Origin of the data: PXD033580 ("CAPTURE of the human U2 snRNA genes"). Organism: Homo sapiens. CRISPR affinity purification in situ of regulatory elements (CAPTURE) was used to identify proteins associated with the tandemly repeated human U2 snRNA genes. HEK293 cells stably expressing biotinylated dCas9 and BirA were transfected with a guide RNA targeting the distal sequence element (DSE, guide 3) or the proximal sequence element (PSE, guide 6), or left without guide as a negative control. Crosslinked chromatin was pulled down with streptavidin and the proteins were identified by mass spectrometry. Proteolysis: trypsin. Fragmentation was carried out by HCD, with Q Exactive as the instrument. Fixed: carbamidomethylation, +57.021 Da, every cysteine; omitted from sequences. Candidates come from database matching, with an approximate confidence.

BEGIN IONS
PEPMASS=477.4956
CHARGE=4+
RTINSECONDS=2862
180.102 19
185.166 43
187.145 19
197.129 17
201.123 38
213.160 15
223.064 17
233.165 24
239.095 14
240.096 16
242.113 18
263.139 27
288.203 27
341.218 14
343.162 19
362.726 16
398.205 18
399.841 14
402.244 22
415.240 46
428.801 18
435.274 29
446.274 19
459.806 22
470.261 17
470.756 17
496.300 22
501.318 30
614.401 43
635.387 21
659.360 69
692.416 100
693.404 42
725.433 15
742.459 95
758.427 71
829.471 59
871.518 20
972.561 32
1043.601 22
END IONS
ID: LKGEM[Oxidation]M[Oxidation]DLQHGSLFLR
P(correct): 0.90
Other candidates: none close
Elemental formula: C82H135N23O25S2
Error: +4.8 ppm
Bonds covered: 5 of 15
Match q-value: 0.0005
Source protein: L-lactate dehydrogenase A chain (LDHA, P00338)
Organism: Homo sapiens
Precursor neutral mass: 1905.953 Da
Order taken from the database: L1-Q9, S12-L13, L15-R16
Matched peaks: 692.416 -> y6+ | 829.471 -> y7+ | 415.240 -> y7++ | 435.274 -> y3+ | 288.203 -> y2+ | 635.387 -> y5+ | 470.261 -> y8-H2O++ | 470.756 -> y8-NH3++